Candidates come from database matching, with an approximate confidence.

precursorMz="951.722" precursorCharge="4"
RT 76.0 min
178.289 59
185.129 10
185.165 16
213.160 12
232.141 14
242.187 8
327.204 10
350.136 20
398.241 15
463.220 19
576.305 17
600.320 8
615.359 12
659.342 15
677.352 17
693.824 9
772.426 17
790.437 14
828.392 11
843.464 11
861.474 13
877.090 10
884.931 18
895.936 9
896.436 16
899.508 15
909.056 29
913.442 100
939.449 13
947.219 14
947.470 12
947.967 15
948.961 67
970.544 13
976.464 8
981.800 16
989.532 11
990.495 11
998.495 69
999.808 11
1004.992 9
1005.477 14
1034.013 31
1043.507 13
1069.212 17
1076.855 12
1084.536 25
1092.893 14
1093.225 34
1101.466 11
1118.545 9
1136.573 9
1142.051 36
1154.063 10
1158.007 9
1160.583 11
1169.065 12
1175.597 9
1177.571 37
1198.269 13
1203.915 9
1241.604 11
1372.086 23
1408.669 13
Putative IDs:
1) AYDLLTLAQGEFQADTAVAGLQAAYARDENDEFVK [99%]
Calculated monoisotopic mass: 3802.8326 Da; Matched intensity: 57%; Taxon: Escherichia coli; Neutral mass: 3802.859 Da; Residues the ladder does not order: A1-D3, G10-E11, Q22-K35
Ion assignments:
828.392,y14²⁺
884.931,y15²⁺
913.442,y16²⁺
948.961,y17²⁺
998.495,y18²⁺
1034.013,y19²⁺
1084.536,y20²⁺
1142.051,y21²⁺
1177.571,y22²⁺
1241.604,y23²⁺
877.090,y24³⁺
981.800,y27³⁺
1005.477,y28³⁺
1076.855,y30³⁺
350.136,b3
463.220,b4
576.305,b5
677.352,b6
790.437,b7
861.474,b8
989.532,b9
1175.597,b11
1169.065,y22-NH3²⁺
659.342,b6-H2O
772.426,b7-H2O
843.464,b8-H2O
947.219,parent-H2O⁴⁺
947.470,parent-NH3⁴⁺
185.129,int LA

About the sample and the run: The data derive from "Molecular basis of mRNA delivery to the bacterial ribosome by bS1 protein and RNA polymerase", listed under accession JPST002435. The sample was obtained from Escherichia coli. The sample: fraction: peptide SEC fraction 5. Peptides were generated by digestion with trypsin. Instrument: Orbitrap Fusion Lumos, HCD.